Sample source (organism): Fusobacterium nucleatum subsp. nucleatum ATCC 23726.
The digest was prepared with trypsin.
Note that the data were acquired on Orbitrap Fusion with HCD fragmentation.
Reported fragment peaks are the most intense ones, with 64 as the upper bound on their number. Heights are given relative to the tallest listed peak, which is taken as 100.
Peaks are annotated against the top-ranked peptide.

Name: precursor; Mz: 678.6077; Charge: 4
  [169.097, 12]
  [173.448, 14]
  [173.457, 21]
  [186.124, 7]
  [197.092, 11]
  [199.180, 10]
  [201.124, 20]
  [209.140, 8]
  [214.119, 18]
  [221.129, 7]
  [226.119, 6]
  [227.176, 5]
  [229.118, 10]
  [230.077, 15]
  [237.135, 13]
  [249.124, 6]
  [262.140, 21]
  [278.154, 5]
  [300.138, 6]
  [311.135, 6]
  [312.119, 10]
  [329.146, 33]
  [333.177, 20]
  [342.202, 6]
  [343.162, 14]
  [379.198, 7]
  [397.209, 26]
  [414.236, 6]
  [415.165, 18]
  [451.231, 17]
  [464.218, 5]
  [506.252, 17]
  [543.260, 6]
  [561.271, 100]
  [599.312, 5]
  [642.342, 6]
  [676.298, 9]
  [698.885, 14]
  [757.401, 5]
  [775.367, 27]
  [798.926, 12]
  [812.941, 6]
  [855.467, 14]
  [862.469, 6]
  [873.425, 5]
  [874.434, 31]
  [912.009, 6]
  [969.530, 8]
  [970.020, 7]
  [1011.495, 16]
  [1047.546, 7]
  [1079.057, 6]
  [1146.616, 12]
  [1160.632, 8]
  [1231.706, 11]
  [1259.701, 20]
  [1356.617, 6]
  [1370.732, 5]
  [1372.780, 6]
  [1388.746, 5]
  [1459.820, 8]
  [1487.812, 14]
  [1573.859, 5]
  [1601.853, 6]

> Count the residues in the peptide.
24 residues.

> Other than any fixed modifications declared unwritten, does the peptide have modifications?
No, there is none to report.

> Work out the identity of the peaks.
y2 +DK at 262.140 | y3 +A at 333.177 | y4 +M at 464.218 | y5 +P at 561.271 | y6 +D at 676.298 | y7 +V at 775.367 | y8 +V at 874.434 | y9 +H at 1011.495 | y9^2+ at 506.252 | y19^2+ at 1079.057 | y20^3+ +I at 757.401 | b2 +VN at 214.119 | b3 +D at 329.146 | b14 at 1601.853 | y5-H2O at 543.260 | b2-NH3 at 197.092 | b3-H2O at 311.135 | b3-NH3 at 312.119 | a2 at 186.124 | a14 at 1573.859 | int. II-CO at 199.180 | int. DI-CO at 201.124 | int. VH-CO at 209.140 | int. II at 227.176 | int. DI at 229.118 | int. ND at 230.077 | int. VH at 237.135 | int. PMA at 300.138 | int. DII at 342.202 | int. NDI at 343.162 | int. DPMA at 415.165 | int. HVVD at 451.231

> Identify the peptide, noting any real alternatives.
VNDIILELREYGVSVHVVDPMADK (99%)

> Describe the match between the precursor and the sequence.
+0.6 ppm, based on a calculated m/z of 678.6073.

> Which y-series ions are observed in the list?
y2, y3, y4, y5, y6, y7, y8, y9, y19 and y20.

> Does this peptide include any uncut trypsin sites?
1 altogether: after R9.

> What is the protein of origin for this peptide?
Nucleotide sugar dehydrogenase (wbtE, D5RFH2), residues 335 to 358.